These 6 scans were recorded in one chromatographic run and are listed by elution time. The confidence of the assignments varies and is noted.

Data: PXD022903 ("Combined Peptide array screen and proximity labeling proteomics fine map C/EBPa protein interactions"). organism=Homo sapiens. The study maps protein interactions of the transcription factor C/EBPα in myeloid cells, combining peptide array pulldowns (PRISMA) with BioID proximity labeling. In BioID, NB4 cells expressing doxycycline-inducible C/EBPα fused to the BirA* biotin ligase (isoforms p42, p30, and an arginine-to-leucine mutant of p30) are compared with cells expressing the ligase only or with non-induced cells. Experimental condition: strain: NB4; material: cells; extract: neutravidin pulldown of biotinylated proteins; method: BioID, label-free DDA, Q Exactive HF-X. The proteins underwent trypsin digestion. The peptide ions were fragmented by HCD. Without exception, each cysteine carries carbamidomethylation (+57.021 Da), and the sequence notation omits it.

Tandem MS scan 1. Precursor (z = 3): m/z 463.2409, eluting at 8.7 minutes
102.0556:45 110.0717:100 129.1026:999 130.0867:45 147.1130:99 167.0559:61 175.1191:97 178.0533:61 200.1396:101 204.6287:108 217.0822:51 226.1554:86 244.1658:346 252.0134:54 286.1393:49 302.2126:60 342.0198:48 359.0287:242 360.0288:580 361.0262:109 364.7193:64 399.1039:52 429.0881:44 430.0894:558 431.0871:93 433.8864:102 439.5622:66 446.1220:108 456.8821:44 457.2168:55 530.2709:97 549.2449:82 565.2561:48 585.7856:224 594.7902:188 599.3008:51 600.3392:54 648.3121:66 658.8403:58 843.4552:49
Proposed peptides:
#1 AKESEDKENLPK [near certain]
Precursor error: +1.3 ppm
Protein match: Serine/threonine-protein phosphatase 4 regulatory subunit 3B (PPP4R3B, Q5MIZ7)
Neutral mass: 1386.701 Da
Marked peaks:
- y1-H2O, 129.1026
- y2, 244.1658
- y10-H2O^2+, 585.7856
- y10^2+, 594.7902
- b2, 200.1396
- y1, 147.1130
- y9^2+, 530.2709
- y2-H2O, 226.1554
- y11^3+, 439.5622
- y6^2+, 364.7193
- y11^2+, 658.8403
- y5, 600.3392
- y7, 843.4552
- immonium E, 102.0556
- y1-NH3, 130.0867

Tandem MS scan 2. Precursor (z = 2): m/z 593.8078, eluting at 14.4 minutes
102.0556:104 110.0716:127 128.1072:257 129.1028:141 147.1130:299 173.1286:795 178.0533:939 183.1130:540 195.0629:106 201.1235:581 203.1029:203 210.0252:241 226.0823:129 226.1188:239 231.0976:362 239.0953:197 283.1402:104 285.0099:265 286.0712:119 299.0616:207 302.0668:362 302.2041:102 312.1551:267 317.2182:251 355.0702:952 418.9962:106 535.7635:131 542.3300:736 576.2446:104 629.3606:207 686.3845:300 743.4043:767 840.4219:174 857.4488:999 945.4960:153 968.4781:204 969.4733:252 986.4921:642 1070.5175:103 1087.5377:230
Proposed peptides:
#1 VTENGGSPQGIK [near certain]
Precursor error: +1.8 ppm
Protein match: Ras-responsive element-binding protein 1 (RREB1, Q92766)
Neutral mass: 1185.601 Da
Marked peaks:
- y9, 857.4488
- a2, 173.1286
- y8, 743.4043
- y5, 542.3300
- y10, 986.4921
- b2, 201.1235
- b2-H2O, 183.1130
- TE internal, 231.0976
- y7, 686.3845
- y1, 147.1130
- b3-H2O, 312.1551
- y10-NH3, 969.4733
- y3, 317.2182
- PQ internal, 226.1188
- y11, 1087.5377
- y6, 629.3606
- y10-H2O, 968.4781
- TE-CO internal, 203.1029
- y9-NH3, 840.4219
- y1-H2O, 129.1028
- y11-NH3^2+, 535.7635
- immonium E, 102.0556
- PQG internal, 283.1402
- y11-NH3, 1070.5175

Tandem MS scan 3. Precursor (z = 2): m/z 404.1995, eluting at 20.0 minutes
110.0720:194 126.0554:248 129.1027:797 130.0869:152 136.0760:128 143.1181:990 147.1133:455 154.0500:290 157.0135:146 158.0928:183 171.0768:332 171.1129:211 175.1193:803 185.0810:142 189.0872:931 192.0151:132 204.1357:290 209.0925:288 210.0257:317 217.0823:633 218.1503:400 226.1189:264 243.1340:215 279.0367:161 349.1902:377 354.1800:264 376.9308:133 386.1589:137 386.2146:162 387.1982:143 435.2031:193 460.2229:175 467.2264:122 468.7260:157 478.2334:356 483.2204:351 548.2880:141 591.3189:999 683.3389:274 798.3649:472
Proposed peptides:
#1 SELEMAK [likely]
#2 SEIEMAK [long shot]
Neutral mass: 806.384 Da
Marked peaks, assuming the first:
- y5, 591.3189
- a2, 189.0872
- y1-H2O, 129.1027
- b2, 217.0823
- y1, 147.1133
- y2, 218.1503
- y3, 349.1902
- y4, 478.2334
- y4-H2O, 460.2229
- y1-NH3, 130.0869

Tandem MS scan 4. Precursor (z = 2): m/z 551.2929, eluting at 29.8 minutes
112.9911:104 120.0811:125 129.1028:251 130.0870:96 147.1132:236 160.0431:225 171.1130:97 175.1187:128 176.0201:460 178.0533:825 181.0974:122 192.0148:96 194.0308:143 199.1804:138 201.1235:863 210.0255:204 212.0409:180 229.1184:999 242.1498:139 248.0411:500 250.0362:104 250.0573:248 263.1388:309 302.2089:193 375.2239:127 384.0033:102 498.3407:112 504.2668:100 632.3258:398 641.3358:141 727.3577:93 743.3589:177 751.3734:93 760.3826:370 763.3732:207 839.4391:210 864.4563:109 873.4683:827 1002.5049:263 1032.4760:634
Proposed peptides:
#1 VELQQEVEK [near certain]
Precursor error: -0.1 ppm
Protein match: Transcription factor MafK (MAFK, O60675)
Neutral mass: 1100.571 Da
Marked peaks:
- b2, 229.1184
- a2, 201.1235
- y7, 873.4683
- y5, 632.3258
- y6, 760.3826
- y8, 1002.5049
- y1-H2O, 129.1028
- y1, 147.1132
- y6-NH3, 743.3589
- LQ internal, 242.1498
- y3, 375.2239
- y4, 504.2668
- y1-NH3, 130.0870
- b6, 727.3577

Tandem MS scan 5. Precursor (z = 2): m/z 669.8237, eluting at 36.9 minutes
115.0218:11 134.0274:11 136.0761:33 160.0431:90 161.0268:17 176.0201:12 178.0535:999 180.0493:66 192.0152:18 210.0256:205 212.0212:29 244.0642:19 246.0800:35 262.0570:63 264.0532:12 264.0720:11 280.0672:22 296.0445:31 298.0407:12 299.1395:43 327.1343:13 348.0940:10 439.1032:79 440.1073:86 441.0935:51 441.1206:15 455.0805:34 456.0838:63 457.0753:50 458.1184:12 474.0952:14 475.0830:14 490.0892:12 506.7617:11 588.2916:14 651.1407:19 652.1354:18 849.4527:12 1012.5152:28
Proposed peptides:
#1 YYYDKNIMTK [very likely]
Precursor error: +0.2 ppm
Neutral mass: 1337.633 Da
Marked peaks:
- a2, 299.1395
- immonium Y, 136.0761
- y8, 1012.5152
- y9^2+, 588.2916
- b2, 327.1343
- y7, 849.4527
- y8^2+, 506.7617

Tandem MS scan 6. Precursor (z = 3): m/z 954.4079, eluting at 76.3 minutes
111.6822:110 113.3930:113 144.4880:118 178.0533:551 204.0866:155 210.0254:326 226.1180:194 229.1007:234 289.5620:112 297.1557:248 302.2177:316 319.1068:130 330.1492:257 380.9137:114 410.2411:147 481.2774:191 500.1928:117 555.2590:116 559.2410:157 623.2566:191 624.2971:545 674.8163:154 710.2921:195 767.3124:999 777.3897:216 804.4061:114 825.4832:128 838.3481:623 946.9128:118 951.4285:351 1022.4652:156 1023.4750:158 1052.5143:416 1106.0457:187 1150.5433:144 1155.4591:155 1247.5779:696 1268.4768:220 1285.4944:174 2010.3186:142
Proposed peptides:
#1 SSSSNLGADDGYMPMTPGAALAGSGSGSCR [very likely]
Precursor error: -1.5 ppm
Protein match: Insulin receptor substrate 2 (IRS2, Q9Y4H2)
Neutral mass: 2860.202 Da
Marked peaks:
- y8, 767.3124
- y14, 1247.5779
- y9, 838.3481
- y14^2+, 624.2971
- y10, 951.4285
- PMT internal, 330.1492
- PGAA internal, 297.1557
- MP internal, 229.1007
- b13-NH3, 1268.4768
- y7, 710.2921
- PGA internal, 226.1180
- y6, 623.2566
- PGAALA internal, 481.2774
- b13, 1285.4944
- y11 iso1, 1023.4750
- b6-NH3, 559.2410
- y11, 1022.4652
- y15^2+, 674.8163
- PGAAL internal, 410.2411
- y13, 1150.5433
- PMTPGA internal, 555.2590